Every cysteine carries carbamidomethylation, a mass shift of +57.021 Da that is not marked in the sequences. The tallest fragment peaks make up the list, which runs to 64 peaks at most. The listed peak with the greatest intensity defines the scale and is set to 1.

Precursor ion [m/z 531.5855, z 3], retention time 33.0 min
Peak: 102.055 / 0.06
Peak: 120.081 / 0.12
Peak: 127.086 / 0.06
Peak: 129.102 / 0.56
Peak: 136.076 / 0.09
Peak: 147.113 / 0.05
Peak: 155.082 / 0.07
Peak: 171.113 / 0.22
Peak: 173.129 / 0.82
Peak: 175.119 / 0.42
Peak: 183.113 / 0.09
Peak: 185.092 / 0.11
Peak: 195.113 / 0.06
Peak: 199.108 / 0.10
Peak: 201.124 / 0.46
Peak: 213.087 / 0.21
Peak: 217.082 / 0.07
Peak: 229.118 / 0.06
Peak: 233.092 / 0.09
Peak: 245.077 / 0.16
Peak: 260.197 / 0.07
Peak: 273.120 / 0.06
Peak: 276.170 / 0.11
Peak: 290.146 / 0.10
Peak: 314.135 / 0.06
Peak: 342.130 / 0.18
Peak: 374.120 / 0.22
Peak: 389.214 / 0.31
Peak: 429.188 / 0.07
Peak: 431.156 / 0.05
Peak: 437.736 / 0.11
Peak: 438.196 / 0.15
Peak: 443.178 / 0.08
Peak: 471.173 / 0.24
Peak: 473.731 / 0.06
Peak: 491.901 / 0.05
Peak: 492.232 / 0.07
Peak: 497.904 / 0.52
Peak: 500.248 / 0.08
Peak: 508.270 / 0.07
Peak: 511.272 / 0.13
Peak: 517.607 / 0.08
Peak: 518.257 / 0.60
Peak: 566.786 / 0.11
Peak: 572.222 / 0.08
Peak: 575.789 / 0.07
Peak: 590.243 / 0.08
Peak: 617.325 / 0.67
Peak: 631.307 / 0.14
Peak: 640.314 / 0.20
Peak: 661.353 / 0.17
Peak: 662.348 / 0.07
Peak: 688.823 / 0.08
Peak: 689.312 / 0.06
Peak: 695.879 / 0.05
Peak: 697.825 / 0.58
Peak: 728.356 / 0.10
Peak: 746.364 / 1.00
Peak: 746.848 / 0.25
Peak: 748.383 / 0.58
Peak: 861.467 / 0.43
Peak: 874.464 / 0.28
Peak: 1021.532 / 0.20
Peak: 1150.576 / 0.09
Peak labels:
175.12,y1
290.15,y2
389.21,y3
195.11,y3^2
518.26,y4
617.33,y5
746.36,y6
874.46,y7
437.74,y7^2
1021.53,y8
511.27,y8^2
1150.58,y9
575.79,y9^2
640.31,y10^2
697.83,y11^2
497.90,y12^3
199.11,b2
314.14,b3
443.18,b4
572.22,b5
273.12,y2-NH3
500.25,y4-H2O
728.36,y6-H2O
566.79,y9-H2O^2
631.31,y10-H2O^2
688.82,y11-H2O^2
689.31,y11-NH3^2
171.11,a2
185.09,internal PD-CO
201.12,internal EV-CO
213.09,internal PD
217.08,internal DE-CO
229.12,internal EV
245.08,internal DE
276.17,internal FK
342.13,internal PDE
374.12,internal DEE
471.17,internal PDEE
102.06,immonium E
120.08,immonium F
Best match: TPDEEFKEVEVDR
Certainty: almost certain, 99%
Molecular formula: C68H105N17O27
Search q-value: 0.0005
Order not shown by the fragments: none

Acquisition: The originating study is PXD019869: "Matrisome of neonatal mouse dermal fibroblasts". Biological source: Mus musculus. The study compares the protein composition of extracellular matrices deposited in vitro by neonatal mouse dermal fibroblasts from wild-type, Spag17 heterozygous and Spag17 knockout mice. Cell-derived matrices were decellularized and analysed by label-free LC-MS/MS proteomics. Experimental condition: material: extracellular matrix deposited by neonatal dermal fibroblasts; genotype: wild type; extract: decellularized matrix, urea solubilized, deglycosylated, Lys-C/trypsin digest. For digestion, trypsin was used. These spectra were measured on LTQ Orbitrap Velos.